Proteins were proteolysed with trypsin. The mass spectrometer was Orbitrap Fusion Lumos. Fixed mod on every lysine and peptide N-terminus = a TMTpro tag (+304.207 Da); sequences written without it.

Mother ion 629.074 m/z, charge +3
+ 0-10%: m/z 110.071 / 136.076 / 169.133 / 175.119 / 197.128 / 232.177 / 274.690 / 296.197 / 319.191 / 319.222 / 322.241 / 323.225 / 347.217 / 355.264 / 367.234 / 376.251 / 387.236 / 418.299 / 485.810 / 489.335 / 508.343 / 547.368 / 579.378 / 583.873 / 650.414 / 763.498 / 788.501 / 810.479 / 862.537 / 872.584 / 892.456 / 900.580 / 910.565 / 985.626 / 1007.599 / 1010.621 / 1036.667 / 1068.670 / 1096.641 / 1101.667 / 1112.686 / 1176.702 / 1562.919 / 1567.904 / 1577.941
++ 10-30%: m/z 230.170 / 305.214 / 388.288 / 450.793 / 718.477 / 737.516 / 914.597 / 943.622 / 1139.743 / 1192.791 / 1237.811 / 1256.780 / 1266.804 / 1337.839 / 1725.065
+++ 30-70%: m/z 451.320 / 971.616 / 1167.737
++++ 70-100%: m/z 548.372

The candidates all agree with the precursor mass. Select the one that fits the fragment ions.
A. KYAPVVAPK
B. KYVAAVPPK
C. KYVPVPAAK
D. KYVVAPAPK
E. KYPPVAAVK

A

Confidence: 0.99
Interpreted peaks: y2 548.372, b3 971.616, b5 1167.737, y1 451.320, b6 1266.804, b7 1337.839, a5 1139.743, y6 914.597, b1 737.516, b2++ 450.793, a3 943.622, tag ion 305.214, y4 718.477, a2 872.584, y2++ 274.690, b2 900.580, b4 1068.670, internal-PV 197.128, internal-PVV 296.197, internal-PV-CO 169.133, internal-APVV 367.234, immonium Y 136.076